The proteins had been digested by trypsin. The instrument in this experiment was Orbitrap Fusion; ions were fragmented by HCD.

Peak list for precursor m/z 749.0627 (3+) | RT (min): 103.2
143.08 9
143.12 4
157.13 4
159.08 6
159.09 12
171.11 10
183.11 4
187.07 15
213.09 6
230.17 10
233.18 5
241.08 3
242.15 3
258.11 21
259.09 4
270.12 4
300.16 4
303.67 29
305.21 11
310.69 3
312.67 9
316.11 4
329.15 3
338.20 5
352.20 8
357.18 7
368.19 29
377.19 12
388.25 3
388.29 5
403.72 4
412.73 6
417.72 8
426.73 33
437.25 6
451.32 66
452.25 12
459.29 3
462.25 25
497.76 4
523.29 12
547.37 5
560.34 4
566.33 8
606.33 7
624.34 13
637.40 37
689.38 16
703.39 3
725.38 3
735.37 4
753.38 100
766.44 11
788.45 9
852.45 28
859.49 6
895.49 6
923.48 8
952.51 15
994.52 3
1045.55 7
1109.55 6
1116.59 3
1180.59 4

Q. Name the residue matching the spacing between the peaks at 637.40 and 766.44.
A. Peak-to-peak difference 129.04; matches glutamate (E), residue mass 129.04.

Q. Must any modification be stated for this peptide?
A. Yes - a TMTpro tag on the N-terminus, oxidation on M1 and a TMTpro tag on K15.

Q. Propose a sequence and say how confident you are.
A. [TMTpro]-M[Oxidation]ATEVAADALGEEWK[TMTpro] (confidence 0.99)

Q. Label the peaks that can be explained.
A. 451.32 y1 +K[TMTpro] | 637.40 y2 +W | 766.44 y3 +E | 895.49 y4 +E | 952.51 y5 +G | 452.25 b1 +[TMTpro]-M[Oxidation] | 523.29 b2 +A | 624.34 b3 +T | 753.38 b4 +E | 852.45 b5 +V | 923.48 b6 +A | 994.52 b7 +A | 1109.55 b8 +D | 1180.59 b9 +A | 310.69 y2-NH3++ | 459.29 b2-CH4SO | 560.34 b3-CH4SO | 606.33 b3-H2O | 689.38 b4-CH4SO | 735.37 b4-H2O | 788.45 b5-CH4SO | 859.49 b6-CH4SO | 1045.55 b8-CH4SO | 1116.59 b9-CH4SO | 725.38 a4 | 143.08 internal AA | 143.12 internal VA-CO | 159.08 internal AD-CO | 171.11 internal VA | 187.07 internal AD | 241.08 internal EE-H2O | 242.15 internal VAA | 258.11 internal AAD | 259.09 internal EE | 300.16 internal EVA | 316.11 internal GEE | 329.15 internal AADA | 357.18 internal VAAD | 159.09 imm(W) | 305.21 tag ion

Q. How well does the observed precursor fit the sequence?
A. Expected m/z 749.0604; deviation +3.1 ppm.

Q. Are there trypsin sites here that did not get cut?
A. None present.

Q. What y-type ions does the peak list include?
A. y1, y2, y3, y4 and y5.

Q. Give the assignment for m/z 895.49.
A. The peak at m/z 895.49 comes from y4, that is, the last 4 residues (EEWK), charge 1+.